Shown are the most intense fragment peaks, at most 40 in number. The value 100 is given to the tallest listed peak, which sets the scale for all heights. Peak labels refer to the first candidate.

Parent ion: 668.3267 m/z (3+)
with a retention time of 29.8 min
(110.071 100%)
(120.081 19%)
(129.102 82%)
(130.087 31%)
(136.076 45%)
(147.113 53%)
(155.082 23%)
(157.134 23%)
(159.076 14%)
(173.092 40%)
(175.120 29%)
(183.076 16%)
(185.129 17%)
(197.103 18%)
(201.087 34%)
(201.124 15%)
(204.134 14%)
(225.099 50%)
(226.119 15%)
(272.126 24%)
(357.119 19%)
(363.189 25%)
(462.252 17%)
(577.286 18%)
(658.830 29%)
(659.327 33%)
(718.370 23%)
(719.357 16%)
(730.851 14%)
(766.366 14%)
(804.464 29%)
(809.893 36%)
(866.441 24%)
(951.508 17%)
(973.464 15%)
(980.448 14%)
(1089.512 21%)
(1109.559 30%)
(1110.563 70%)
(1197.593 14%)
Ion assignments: {"147.11": "y1 +K", "363.19": "y3 +SE", "462.25": "y4 +V", "577.29": "y5 +D", "1089.51": "y9", "730.85": "y12^2 +DQK", "766.37": "y13^2 +A", "809.89": "y14^2 +S", "866.44": "y15^2 +L", "201.09": "b2 +EA", "272.13": "b3 +A", "129.10": "y1-H2O", "130.09": "y1-NH3", "183.08": "b2-H2O", "173.09": "a2", "157.13": "internal AL-CO", "159.08": "internal SA", "185.13": "internal AL", "201.12": "internal LS", "110.07": "imm H", "120.08": "imm F"}
Interpretation: EAALSADQKFDHIDVSEK - 99%
Calculated monoisotopic mass: 2001.9643 Da
Backbone bonds with an ion: 10 of 17
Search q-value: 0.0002
Precursor neutral mass: 2001.958 Da
Order not fixed by the main ion series: E1-A2, D7-K9, F10-I13, S16-E17

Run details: The sample was sourced from Triticum aestivum. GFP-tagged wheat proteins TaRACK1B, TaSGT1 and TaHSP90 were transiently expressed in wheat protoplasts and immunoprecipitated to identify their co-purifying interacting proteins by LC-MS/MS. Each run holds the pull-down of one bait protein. Sample details: material: protoplasts; genotype: transient expression of TaSGT1-GFP; treatment: bait TaSGT1-GFP; time: 16 h after transfection; extract: immunoprecipitation eluate. Digested with trypsin. Note that fragmentation was by HCD.